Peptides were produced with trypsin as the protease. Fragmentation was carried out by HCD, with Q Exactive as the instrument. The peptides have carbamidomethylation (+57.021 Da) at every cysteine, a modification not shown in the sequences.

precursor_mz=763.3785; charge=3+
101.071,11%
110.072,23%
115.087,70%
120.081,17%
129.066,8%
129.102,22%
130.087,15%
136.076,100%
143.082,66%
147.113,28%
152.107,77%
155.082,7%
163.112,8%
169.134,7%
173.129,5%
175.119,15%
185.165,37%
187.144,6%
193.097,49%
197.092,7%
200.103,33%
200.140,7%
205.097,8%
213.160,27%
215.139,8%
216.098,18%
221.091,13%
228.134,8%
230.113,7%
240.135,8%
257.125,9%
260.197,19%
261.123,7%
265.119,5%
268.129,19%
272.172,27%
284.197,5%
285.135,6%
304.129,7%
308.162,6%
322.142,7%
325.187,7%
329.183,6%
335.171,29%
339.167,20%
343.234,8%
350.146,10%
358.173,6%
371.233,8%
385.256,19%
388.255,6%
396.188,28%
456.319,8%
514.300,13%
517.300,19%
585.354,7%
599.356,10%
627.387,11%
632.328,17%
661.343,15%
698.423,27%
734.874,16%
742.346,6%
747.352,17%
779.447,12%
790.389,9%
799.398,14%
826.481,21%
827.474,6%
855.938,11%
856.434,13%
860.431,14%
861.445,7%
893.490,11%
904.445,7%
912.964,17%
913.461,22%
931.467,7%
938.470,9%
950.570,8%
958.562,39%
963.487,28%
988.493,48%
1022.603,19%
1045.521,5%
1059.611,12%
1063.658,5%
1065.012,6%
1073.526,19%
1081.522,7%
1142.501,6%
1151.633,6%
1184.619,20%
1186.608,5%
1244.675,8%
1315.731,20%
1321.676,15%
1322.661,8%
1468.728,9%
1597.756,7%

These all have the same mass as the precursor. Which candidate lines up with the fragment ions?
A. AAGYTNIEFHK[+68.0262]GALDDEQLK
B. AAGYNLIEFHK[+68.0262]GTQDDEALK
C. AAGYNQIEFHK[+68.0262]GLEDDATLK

Answer: A
Matches (b and y ions) = 21 for A, 6 for B and 8 for C.

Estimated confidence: 99%
Fragment ions: 101.07 = imm. Q | 110.07 = imm. H | 115.09 = a_2 | 120.08 = imm. F | 129.07 = internal AG | 129.10 = y_1-H2O | 130.09 = y_1-NH3 | 136.08 = imm. Y | 143.08 = b_2 | 147.11 = y_1 | 193.10 = internal GY-CO | 200.10 = b_3 | 200.14 = internal NI-CO | 216.10 = internal TN | 221.09 = internal GY | 228.13 = internal NI | 260.20 = y_2 | 265.12 = internal YT | 285.14 = internal FH | 304.13 = internal GYT-H2O | 322.14 = internal GYT | 325.19 = internal K[+68.0262]GA | 329.18 = internal TNI | 371.23 = y_3-NH3 | 388.26 = y_3 | 517.30 = y_4 | 632.33 = y_5 | 661.34 = y_11++ | 734.87 = y_12++ | 747.35 = y_6 | 790.39 = y_13-H2O++ | 799.40 = y_13++ | 855.94 = y_14++ | 856.43 = y_14++ M+1 | 860.43 = y_7 | 904.45 = y_15-NH3++ | 912.96 = y_15++ | 913.46 = y_8-H2O | 931.47 = y_8 | 963.49 = y_16++ | 988.49 = y_9 | 1065.01 = y_18-NH3++ | 1073.53 = y_18++ | 1184.62 = y_10 | 1321.68 = y_11 | 1468.73 = y_12